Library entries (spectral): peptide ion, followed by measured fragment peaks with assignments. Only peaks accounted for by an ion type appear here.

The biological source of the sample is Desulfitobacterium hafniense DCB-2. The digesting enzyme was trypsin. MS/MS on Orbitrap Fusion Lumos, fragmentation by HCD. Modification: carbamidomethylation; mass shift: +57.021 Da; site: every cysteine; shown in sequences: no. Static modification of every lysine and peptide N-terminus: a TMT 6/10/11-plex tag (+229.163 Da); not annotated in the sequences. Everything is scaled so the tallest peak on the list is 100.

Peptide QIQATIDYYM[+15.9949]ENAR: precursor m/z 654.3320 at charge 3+
[101.072 14] = immonium Q
[102.056 14] = immonium E
[136.077 90] = immonium Y
[175.120 59] = y1
[230.172 100] = intact tag
[330.237 12] = a1
[358.232 80] = b1
[360.202 18] = y3
[471.317 63] = b2
[489.245 20] = y4
[572.282 33] = y5-CH4SO
[599.376 89] = b3
[636.281 19] = y5
[670.413 50] = b4
[735.346 43] = y6-CH4SO
[753.450 33] = b5-H2O
[771.461 30] = b5
[799.342 12] = y6
[898.410 38] = y7-CH4SO
[999.571 21] = b7
[1013.437 64] = y8-CH4SO
[1077.435 12] = y8
[1126.523 11] = y9-CH4SO
[1127.527 13] = y9-CH4SO 13C
Conf.: 99%

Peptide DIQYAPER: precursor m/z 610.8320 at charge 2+
[112.088 5] = immonium R-NH3
[136.077 23] = immonium Y
[158.094 9] = y1-NH3
[175.120 76] = y1
[199.109 15] = internal PE-CO
[227.104 24] = internal PE
[230.172 35] = intact tag
[242.152 7] = internal IQ
[264.137 3] = internal QY-CO
[287.137 7] = y2-NH3
[292.132 5] = internal QY
[304.164 3] = y2
[345.200 68] = b1
[384.191 59] = y3-NH3
[401.218 21] = y3
[430.290 14] = a2
[455.228 11] = y4-NH3
[458.285 33] = b2
[472.255 15] = y4
[558.349 12] = a3
[586.344 100] = b3
[635.319 17] = y5
[721.413 22] = a4
[746.354 3] = y6-NH3
[749.408 60] = b4
[763.378 14] = y6
[792.451 10] = a5
[820.446 43] = b5
[876.462 69] = y7
[917.500 3] = b6
[1018.547 5] = a7
[1046.538 8] = b7
Conf.: 99%